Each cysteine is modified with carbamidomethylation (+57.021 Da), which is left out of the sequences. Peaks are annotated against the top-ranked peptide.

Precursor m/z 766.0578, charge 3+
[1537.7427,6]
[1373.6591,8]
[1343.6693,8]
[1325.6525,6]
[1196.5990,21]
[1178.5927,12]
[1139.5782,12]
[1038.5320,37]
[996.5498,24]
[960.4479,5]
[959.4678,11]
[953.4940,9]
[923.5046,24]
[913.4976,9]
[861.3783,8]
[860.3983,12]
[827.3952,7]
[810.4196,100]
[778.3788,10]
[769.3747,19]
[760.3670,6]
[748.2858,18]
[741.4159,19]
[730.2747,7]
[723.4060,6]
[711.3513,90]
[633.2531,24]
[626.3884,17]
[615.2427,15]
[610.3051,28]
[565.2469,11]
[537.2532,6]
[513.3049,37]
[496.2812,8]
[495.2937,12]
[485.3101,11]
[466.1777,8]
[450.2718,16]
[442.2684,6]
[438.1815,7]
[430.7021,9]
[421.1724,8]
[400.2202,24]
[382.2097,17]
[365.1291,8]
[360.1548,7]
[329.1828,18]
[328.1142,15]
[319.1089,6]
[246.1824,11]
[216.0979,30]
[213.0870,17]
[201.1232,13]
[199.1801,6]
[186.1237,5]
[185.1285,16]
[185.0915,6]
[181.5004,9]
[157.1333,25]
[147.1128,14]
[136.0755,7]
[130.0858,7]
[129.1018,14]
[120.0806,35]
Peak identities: y1 (147.1128) | y2 (246.1824) | y4 (450.2718) | y5 (610.3051) | y6 (711.3513) | y7 (810.4196) | y8 (923.5046) | y9 (1038.5320) | y10 (1139.5782) | y11 (1196.5990) | y12 (1343.6693) | y14++ (778.3788) | b2 (185.1285) | b4 (400.2202) | b5 (513.3049) | b6 (626.3884) | b7 (741.4159) | b9 (953.4940) | b13 (1373.6591) | y1-H2O (129.1018) | y1-NH3 (130.0858) | y11-H2O (1178.5927) | y12-H2O (1325.6525) | y14-H2O (1537.7427) | y14-H2O++ (769.3747) | b4-H2O (382.2097) | b5-H2O (495.2937) | b5-NH3 (496.2812) | b7-H2O (723.4060) | a2 (157.1333) | a5 (485.3101) | internal DP-CO (185.0915) | internal LS (201.1232) | internal DP (213.0870) | internal SQ (216.0979) | internal TCG (319.1089) | internal DPD (328.1142) | internal LSQ (329.1828) | internal PDF (360.1548) | internal CGF (365.1291) | internal DFGT (421.1724) | internal LSQI (442.2684) | internal TCGF (466.1777) | internal PDFGTD (633.2531) | Imm-F (120.0806)
Potential peptides:
* ALSQIIDPDFGTDIVTCGFVK: near certain
Modifications: only the fixed ones
Calculated mass: 2295.1457 Da
Bond coverage: 16 of 20
Protein's organism: Pisum sativum
Precursor neutral mass: 2295.152 Da

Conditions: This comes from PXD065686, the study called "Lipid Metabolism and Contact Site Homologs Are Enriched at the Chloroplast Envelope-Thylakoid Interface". Species: Lathyrus oleraceus. Experimental condition: material: chloroplast membrane fraction; extract: sucrose gradient membrane fraction, in-gel tryptic digest. The sample was digested using trypsin. The data come from Orbitrap Eclipse.